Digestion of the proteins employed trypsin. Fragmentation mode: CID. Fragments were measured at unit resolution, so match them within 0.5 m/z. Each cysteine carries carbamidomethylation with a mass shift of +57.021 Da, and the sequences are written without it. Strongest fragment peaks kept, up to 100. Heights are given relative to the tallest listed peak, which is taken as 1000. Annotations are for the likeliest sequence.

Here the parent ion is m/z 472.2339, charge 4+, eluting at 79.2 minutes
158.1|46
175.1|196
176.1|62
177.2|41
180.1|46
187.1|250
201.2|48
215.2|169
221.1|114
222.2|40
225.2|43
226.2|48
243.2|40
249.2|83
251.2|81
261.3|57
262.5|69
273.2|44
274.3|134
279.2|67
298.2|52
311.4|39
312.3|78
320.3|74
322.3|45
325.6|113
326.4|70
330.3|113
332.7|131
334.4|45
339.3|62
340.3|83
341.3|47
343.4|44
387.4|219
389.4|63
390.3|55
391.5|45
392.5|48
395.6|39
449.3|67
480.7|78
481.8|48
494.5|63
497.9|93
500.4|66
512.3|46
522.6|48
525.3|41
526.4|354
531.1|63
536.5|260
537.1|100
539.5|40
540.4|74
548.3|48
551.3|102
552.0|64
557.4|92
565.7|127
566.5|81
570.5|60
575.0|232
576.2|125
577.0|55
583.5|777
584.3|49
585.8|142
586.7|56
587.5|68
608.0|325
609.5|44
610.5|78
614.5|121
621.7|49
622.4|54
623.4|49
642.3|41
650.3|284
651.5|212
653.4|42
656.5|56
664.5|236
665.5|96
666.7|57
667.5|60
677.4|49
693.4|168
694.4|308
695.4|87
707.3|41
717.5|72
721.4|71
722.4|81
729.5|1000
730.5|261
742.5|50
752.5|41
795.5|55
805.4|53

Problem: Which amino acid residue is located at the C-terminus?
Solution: It is arginine (R).

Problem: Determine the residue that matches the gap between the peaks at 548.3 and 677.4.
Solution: It works out to 129.1, which fits glutamate (E) (residue mass 129.0).

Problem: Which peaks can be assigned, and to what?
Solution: y1 175.1 | b2 261.3 | y2 312.3 | y3 449.3 | y8^2 497.9 | y9^2 526.4 | y4 548.3 | y10^2 583.5 | b5 650.3 | y5 677.4 | a6 693.4 | b6 721.4

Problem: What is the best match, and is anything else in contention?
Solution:
1. IM(+15.99)FQNANGLGFEVHHR | 99%

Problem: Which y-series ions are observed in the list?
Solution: y1, y2, y3, y4, y5, y8, y9 and y10.

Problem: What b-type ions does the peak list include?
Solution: b2, b5 and b6.